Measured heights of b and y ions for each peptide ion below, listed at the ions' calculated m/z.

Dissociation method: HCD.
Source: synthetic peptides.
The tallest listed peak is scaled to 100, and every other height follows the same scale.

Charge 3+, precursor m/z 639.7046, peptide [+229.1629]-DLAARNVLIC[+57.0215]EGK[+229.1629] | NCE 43
(345.20, 99) [b(1)]  (361.69, 7) [y(4)^2+]
(376.28, 60) [y(1)]  (378.73, 52) [b(5)^2+]
(433.30, 100) [y(2)]  (435.75, 39) [b(6)^2+]
(458.28, 49) [b(2)]  (485.29, 29) [b(7)^2+]
(529.32, 87) [b(3)]  (541.83, 39) [b(8)^2+]
(562.34, 49) [y(3)]  (598.37, 12) [b(9)^2+]
(600.36, 57) [b(4)]  (659.38, 4) [y(9)^2+]
(678.39, 7) [b(10)^2+]  (694.90, 2) [y(10)^2+]
(722.37, 86) [y(4)]  (730.42, 6) [y(11)^2+]
(742.91, 7) [b(11)^2+]  (771.42, 5) [b(12)^2+]
(786.96, 27) [y(12)^2+]  (835.45, 41) [y(5)]
(870.50, 6) [b(6)]  (948.54, 17) [y(6)]
(969.57, 5) [b(7)]  (1047.61, 5) [y(7)]
(1082.65, 10) [b(8)]  (1161.65, 4) [y(8)]
(1195.74, 5) [b(9)]

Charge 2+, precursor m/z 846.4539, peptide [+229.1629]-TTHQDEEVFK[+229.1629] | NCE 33
(331.22, 60) [b(1)]  (376.28, 85) [y(1)]
(432.27, 48) [b(2)]  (523.34, 83) [y(2)]
(535.75, 11) [b(7)^2+]  (569.32, 51) [b(3)]
(622.41, 42) [y(3)]  (630.82, 41) [y(8)^2+]
(681.35, 12) [y(9)^2+]  (697.38, 38) [b(4)]
(751.46, 48) [y(4)]  (812.41, 100) [b(5)]
(880.50, 76) [y(5)]  (941.45, 35) [b(6)]
(995.52, 73) [y(6)]  (1070.50, 67) [b(7)]
(1123.58, 49) [y(7)]  (1169.56, 60) [b(8)]
(1260.64, 39) [y(8)]  (1316.63, 33) [b(9)]
(1361.69, 37) [y(9)]

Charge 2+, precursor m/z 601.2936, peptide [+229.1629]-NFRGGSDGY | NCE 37
(182.08, 16) [y(1)]  (239.10, 10) [y(2)]
(344.21, 9) [b(1)]  (352.71, 1) [b(4)^2+]
(354.13, 1) [y(3)]  (381.22, 2) [b(5)^2+]
(424.73, 3) [b(6)^2+]  (482.25, 100) [b(7)^2+]
(491.28, 9) [b(2)]  (510.76, 6) [b(8)^2+]
(555.20, 1) [y(6)]  (711.31, 2) [y(7)]
(848.46, 1) [b(6)]  (858.37, 4) [y(8)]
(963.48, 2) [b(7)]  (1020.51, 1) [b(8)]

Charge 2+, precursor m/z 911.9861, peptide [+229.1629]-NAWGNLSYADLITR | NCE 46
(175.12, 64) [y(1)]  (276.17, 12) [y(2)]
(344.21, 100) [b(1)]  (389.25, 6) [y(3)]
(415.25, 49) [b(2)]  (502.33, 50) [y(4)]
(601.33, 17) [b(3)]  (617.36, 3) [y(5)]
(658.35, 16) [b(4)]  (688.40, 2) [y(6)]
(772.39, 33) [b(5)]  (851.46, 1) [y(7)]
(885.48, 5) [b(6)]  (938.49, 4) [y(8)]
(972.51, 5) [b(7)]  (1222.64, 1) [y(11)]

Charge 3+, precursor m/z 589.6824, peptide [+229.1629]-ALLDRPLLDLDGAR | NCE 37
(175.12, 33) [y(1)]  (246.16, 1) [y(2)]
(301.21, 12) [b(1)]  (303.18, 100) [y(3)]
(399.76, 38) [b(5)^2+]  (414.29, 17) [b(2)]
(418.20, 5) [y(4)]  (485.27, 3) [y(9)^2+]
(504.82, 5) [b(7)^2+]  (527.38, 16) [b(3)]
(531.29, 42) [y(5)]  (561.37, 5) [b(8)^2+]
(563.32, 32) [y(10)^2+]  (618.88, 72) [b(9)^2+]
(620.84, 2) [y(11)^2+]  (642.40, 34) [b(4)]
(646.32, 20) [y(6)]  (675.42, 7) [b(10)^2+]
(677.38, 3) [y(12)^2+]  (732.93, 79) [b(11)^2+]
(733.92, 19) [y(13)^2+]  (759.40, 20) [y(7)]
(761.45, 27) [b(12)^2+]  (796.96, 15) [b(13)^2+]
(872.48, 7) [y(8)]  (969.54, 36) [y(9)]
(1236.75, 2) [b(9)]

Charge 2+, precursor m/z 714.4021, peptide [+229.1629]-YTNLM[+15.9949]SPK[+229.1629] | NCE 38
(376.28, 19) [y(1)]  (393.23, 41) [b(1)]
(473.33, 100) [y(2)]  (494.28, 18) [b(2)]
(560.36, 32) [y(3)]  (608.32, 36) [b(3)]
(707.40, 14) [y(4)]  (721.41, 27) [b(4)]
(820.48, 2) [y(5)]  (868.44, 4) [b(5)]
(934.52, 1) [y(6)]  (955.48, 2) [b(6)]
(1035.57, 2) [y(7)]

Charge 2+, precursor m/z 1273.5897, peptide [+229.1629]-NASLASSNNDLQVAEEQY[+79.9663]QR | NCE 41
(175.12, 36) [y(1)]  (303.18, 9) [y(2)]
(344.21, 80) [b(1)]  (415.25, 61) [b(2)]
(502.28, 100) [b(3)]  (546.21, 9) [y(3)]
(615.37, 54) [b(4)]  (674.27, 10) [y(4)]
(686.40, 43) [b(5)]  (773.44, 19) [b(6)]
(803.31, 4) [y(5)]  (860.47, 6) [b(7)]
(932.35, 3) [y(6)]  (974.51, 7) [b(8)]
(1003.39, 14) [y(7)]  (1088.55, 6) [b(9)]
(1102.46, 9) [y(8)]  (1203.58, 17) [b(10)]
(1316.66, 4) [b(11)]  (1343.60, 12) [y(10)]
(1444.72, 4) [b(12)]  (1458.63, 2) [y(11)]

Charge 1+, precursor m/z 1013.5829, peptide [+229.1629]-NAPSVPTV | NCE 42
(219.13, 7) [y(2)]  (316.19, 7) [y(3)]
(344.21, 100) [b(1)]  (415.26, 62) [y(4)]
(512.30, 13) [b(3)]  (599.34, 31) [y(6)]
(698.40, 2) [b(5)]

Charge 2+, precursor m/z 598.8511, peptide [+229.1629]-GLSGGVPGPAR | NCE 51
(175.12, 72) [y(1)]  (246.16, 4) [y(2)]
(287.19, 59) [b(1)]  (327.19, 6) [y(7)^2+]
(343.21, 9) [y(3)]  (400.23, 5) [y(4)]
(400.28, 25) [b(2)]  (487.31, 23) [b(3)]
(497.28, 37) [y(5)]  (544.33, 47) [b(4)]
(596.35, 3) [y(6)]  (601.35, 100) [b(5)]
(653.37, 3) [y(7)]  (700.42, 18) [b(6)]
(710.39, 4) [y(8)]  (797.43, 5) [y(9)]
(854.49, 3) [b(8)]  (910.51, 1) [y(10)]

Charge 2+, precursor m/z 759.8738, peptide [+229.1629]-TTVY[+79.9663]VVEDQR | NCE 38
(175.12, 13) [y(1)]  (303.18, 100) [y(2)]
(331.22, 12) [b(1)]  (418.20, 8) [y(3)]
(432.27, 9) [b(2)]  (531.33, 16) [b(3)]
(547.25, 3) [y(4)]  (646.32, 2) [y(5)]
(745.38, 2) [y(6)]  (774.36, 10) [b(4)]
(873.43, 8) [b(5)]  (972.50, 7) [b(6)]
(988.41, 3) [y(7)]  (1087.48, 2) [y(8)]
(1101.54, 4) [b(7)]  (1188.53, 3) [y(9)]
(1216.57, 8) [b(8)]  (1344.63, 2) [b(9)]

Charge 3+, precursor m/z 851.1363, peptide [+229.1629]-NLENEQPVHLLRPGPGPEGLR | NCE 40
(175.12, 60) [y(1)]  (288.20, 4) [y(2)]
(344.21, 53) [b(1)]  (345.22, 45) [y(3)]
(440.24, 1) [y(9)^2+]  (457.30, 27) [b(2)]
(518.29, 1) [y(10)^2+]  (571.32, 6) [y(5)]
(574.83, 3) [y(11)^2+]  (586.34, 43) [b(3)]
(628.34, 3) [y(6)]  (631.37, 5) [y(12)^2+]
(645.84, 14) [b(9)^2+]  (699.90, 9) [y(13)^2+]
(700.38, 38) [b(4)]  (702.38, 7) [b(10)^2+]
(725.39, 14) [y(7)]  (749.44, 2) [y(14)^2+]
(758.92, 2) [b(11)^2+]  (782.42, 9) [y(8)]
(797.96, 19) [y(15)^2+]  (829.43, 50) [b(5)]
(836.97, 5) [b(12)^2+]  (861.99, 14) [y(16)^2+]
(879.47, 100) [y(9)]  (926.51, 4) [y(17)^2+]
(957.48, 68) [b(6)]  (983.53, 16) [y(18)^2+]
(1048.06, 8) [y(19)^2+]  (1054.54, 10) [b(7)]
(1104.09, 4) [b(18)^2+]  (1104.60, 15) [y(20)^2+]
(1148.65, 2) [y(11)]  (1153.61, 33) [b(8)]
(1189.14, 14) [b(20)^2+]  (1290.66, 4) [b(9)]
(1516.83, 3) [b(11)]